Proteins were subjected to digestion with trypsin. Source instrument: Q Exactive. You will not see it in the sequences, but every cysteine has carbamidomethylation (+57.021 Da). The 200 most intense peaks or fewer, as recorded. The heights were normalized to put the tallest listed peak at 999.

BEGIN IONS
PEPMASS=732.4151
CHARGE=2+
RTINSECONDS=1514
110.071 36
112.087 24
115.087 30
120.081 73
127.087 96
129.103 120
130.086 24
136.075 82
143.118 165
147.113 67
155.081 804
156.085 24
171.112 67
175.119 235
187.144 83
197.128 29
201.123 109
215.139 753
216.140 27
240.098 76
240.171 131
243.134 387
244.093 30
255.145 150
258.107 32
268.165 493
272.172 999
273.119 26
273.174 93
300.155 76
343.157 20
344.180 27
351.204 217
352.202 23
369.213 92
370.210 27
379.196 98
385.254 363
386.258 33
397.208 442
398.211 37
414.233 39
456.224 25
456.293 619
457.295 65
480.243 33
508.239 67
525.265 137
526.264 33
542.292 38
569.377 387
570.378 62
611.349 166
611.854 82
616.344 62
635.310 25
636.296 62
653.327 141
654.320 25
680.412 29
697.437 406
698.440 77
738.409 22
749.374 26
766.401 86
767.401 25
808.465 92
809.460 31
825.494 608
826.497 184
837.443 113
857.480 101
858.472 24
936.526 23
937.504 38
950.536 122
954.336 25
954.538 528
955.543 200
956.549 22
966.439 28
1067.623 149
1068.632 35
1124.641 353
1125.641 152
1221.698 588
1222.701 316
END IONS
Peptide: IEPGLEQQIALPR
Match confidence: firm, 99%
Mods: none
Formula: C65H110N18O20
Monoisotopic mass: 1462.8144 Da
Precursor mass error: +0.9 ppm
Matched intensity: 84%
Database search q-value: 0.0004
Neutral mass: 1462.816 Da
Order taken from the database: I1-E2
Fragment ions: [(175.119, "y1"), (272.172, "y2"), (385.254, "y3"), (456.293, "y4"), (569.377, "y5"), (697.437, "y6"), (825.494, "y7"), (954.538, "y8"), (1067.623, "y9"), (1124.641, "y10"), (1221.698, "y11"), (611.349, "y11(2+)"), (243.134, "b2"), (397.208, "b4"), (255.145, "y2-NH3"), (680.412, "y6-NH3"), (808.465, "y7-NH3"), (936.526, "y8-H2O"), (937.504, "y8-NH3"), (379.196, "b4-H2O"), (215.139, "a2"), (369.213, "a4"), (127.087, "int(PG-CO)"), (143.118, "int(GL-CO)"), (155.081, "int(PG)"), (171.112, "int(GL)"), (240.098, "int(EQ-H2O)"), (258.107, "int(EQ)"), (268.165, "int(PGL)"), (300.155, "int(GLE)"), (370.210, "int(QQI)"), (525.265, "int(PGLEQ)"), (653.327, "int(PGLEQQ)"), (112.087, "R-NH3 immonium"), (156.085, "int(PG) M+1"), (216.140, "a2 M+1"), (273.174, "y2 M+1"), (386.258, "y3 M+1"), (398.211, "b4 M+1"), (457.295, "y4 M+1"), (570.378, "y5 M+1"), (611.854, "y11(2+) M+1"), (698.440, "y6 M+1"), (826.497, "y7 M+1"), (955.543, "y8 M+1"), (956.549, "y8 M+2"), (1068.632, "y9 M+1"), (1125.641, "y10 M+1"), (1222.701, "y11 M+1")]